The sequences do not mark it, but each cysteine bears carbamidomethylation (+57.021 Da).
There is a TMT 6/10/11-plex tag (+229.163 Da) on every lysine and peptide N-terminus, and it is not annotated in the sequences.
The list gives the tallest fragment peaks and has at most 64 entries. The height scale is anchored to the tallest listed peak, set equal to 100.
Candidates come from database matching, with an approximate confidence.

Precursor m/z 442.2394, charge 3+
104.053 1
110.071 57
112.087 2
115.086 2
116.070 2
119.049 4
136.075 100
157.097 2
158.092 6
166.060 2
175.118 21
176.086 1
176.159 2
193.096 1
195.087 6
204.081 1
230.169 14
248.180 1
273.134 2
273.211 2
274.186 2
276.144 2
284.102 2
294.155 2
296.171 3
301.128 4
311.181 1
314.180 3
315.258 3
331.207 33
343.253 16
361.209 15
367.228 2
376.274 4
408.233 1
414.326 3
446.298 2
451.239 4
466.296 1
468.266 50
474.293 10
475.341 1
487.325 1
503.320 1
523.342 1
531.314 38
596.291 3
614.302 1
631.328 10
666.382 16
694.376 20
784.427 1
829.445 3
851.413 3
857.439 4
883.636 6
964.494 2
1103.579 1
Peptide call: MLGYYHGVR (99%)
Molecular formula: C58[13C]4H94N15[15N]O14S
Precursor error: +0.2 ppm
Share of listed intensity explained: 86%
Backbone bonds with an ion: 8 of 8
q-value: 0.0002
Observed mass: 1323.696 Da
Order not fixed by the main ion series: none
Identified fragments: {"imm M": 104.053, "imm H": 110.071, "imm R-NH3": 112.087, "imm Y": 136.075, "internal GV": 157.097, "y1-NH3": 158.092, "y1": 175.118, "internal HG": 195.087, "cleaved tag": 230.169, "internal YH-CO": 273.134, "y2": 274.186, "internal HGV": 294.155, "internal YH": 301.128, "y3-NH3": 314.180, "y3": 331.207, "b1": 361.209, "a2": 446.298, "y4-NH3": 451.239, "y4": 468.266, "b2": 474.293, "a3": 503.320, "b3": 531.314, "y5-NH3": 614.302, "y5": 631.328, "a4": 666.382, "b4": 694.376, "a5": 829.445, "y7": 851.413, "b5": 857.439, "y8": 964.494}

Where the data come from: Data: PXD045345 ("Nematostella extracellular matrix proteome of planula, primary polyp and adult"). In terms of species, the sample is from Nematostella vectensis. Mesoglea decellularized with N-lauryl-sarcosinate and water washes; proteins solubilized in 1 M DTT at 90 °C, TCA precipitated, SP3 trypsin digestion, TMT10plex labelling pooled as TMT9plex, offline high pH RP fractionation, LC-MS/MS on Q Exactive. The sample: material: decellularized mesoglea (extracellular matrix). Peptides were produced with trypsin as the protease. Recorded on Q Exactive.